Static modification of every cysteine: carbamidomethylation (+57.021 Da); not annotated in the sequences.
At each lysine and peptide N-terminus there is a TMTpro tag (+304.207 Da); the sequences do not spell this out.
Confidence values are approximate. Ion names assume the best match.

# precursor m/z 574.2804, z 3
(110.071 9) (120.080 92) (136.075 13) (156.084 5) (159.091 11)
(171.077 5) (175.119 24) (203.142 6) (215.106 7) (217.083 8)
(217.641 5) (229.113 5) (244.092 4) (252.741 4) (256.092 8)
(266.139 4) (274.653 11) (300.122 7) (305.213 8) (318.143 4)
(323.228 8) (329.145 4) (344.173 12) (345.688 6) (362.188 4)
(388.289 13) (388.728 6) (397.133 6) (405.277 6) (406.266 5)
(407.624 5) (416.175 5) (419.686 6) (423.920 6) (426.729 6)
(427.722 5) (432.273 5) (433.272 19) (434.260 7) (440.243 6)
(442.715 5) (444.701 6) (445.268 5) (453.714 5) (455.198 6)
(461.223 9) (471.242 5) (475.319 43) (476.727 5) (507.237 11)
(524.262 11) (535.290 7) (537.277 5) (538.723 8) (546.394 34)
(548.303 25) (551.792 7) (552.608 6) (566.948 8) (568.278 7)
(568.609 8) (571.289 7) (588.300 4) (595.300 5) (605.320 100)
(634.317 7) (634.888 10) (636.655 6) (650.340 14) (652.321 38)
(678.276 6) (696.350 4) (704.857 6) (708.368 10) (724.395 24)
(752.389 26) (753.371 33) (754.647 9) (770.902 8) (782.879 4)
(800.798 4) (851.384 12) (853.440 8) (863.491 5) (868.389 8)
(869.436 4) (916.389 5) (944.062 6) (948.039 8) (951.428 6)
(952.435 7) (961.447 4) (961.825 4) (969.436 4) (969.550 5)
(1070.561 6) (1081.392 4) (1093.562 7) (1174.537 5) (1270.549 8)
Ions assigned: Imm-F = 120.080 | Imm-Y = 136.075 | Imm-W = 159.091 | y1 = 175.119 | internal-TD = 217.083 | whole tag = 305.213 | y2-NH3 = 344.173 | a1 = 405.277 | b1 = 433.272 | y3-NH3 = 507.237 | y3 = 524.262 | b2 = 548.303 | precursor-H2O+++ = 568.278 | precursor-NH3+++ = 568.609 | b3-NH3 = 588.300 | y4 = 595.300 | b3 = 605.320 | y5 = 652.321 | a4 = 724.395 | b4 = 752.389 | y6 = 753.371 | b5 = 853.440 | y7 = 868.389 | b6-NH3 = 951.428 | b6-NH3 iso1 = 952.435 | y8 = 969.436 | y11-H2O = 1270.549
Shortlist:
- QDGFTDTGAYWR (very high, 99%)
Chemical formula: C71[13C]7H110N18[15N]2O24; Matched intensity: 50%; Bonds covered: 10 of 11; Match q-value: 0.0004

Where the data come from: The sample is from Homo sapiens. Sample details: run type: fraction series; material: spinal cord tissue; extract: high-pH reversed-phase peptide fraction; fraction: 60. Digestion of the proteins employed trypsin. The spectra come from Orbitrap Astral, and fragmentation was by HCD.